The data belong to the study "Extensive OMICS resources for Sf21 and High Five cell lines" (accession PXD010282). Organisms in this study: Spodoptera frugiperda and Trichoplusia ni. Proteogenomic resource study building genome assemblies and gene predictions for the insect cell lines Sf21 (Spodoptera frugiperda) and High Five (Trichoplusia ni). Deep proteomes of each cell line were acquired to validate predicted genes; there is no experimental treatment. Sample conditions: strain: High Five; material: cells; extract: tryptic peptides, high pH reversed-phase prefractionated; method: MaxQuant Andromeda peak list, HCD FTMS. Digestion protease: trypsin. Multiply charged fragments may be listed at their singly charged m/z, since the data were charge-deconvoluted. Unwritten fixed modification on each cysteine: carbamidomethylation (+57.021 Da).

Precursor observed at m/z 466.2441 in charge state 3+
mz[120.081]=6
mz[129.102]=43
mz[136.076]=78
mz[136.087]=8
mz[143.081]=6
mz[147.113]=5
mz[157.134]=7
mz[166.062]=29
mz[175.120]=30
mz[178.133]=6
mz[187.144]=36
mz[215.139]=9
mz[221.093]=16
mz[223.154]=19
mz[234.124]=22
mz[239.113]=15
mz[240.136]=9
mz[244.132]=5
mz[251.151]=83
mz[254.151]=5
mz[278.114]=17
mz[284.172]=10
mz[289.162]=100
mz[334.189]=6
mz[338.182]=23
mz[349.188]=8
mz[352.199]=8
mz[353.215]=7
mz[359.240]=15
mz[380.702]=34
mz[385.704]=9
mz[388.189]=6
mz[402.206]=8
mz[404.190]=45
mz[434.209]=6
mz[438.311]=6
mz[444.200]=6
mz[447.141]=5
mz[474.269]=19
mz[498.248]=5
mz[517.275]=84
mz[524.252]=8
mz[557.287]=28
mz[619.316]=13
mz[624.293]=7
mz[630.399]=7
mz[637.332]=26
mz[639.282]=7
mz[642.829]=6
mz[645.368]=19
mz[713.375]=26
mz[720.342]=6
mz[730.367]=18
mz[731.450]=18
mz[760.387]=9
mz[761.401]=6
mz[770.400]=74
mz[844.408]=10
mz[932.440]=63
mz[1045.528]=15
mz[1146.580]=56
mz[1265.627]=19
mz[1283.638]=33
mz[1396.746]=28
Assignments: 175.120 (y1), 289.162 (y2), 404.190 (y3), 517.275 (y4), 645.368 (y5), 380.702 (y6(2+)), 932.440 (y8), 1045.528 (y9), 1146.580 (y10), 1283.638 (y11), 251.151 (b2), 352.199 (b3), 637.332 (b6), 1265.627 (y11-H2O), 334.189 (b3-H2O), 619.316 (b6-H2O), 223.154 (a2), 187.144 (internal TL-CO), 215.139 (internal TL), 239.113 (internal HT), 244.132 (internal DK)
Top candidate: LHTLGDDKLDNR - 99%
Mods: none; Calculated monoisotopic mass: 1395.7106 Da; Cleavages seen: 10 of 11; Neutral mass: 1395.710 Da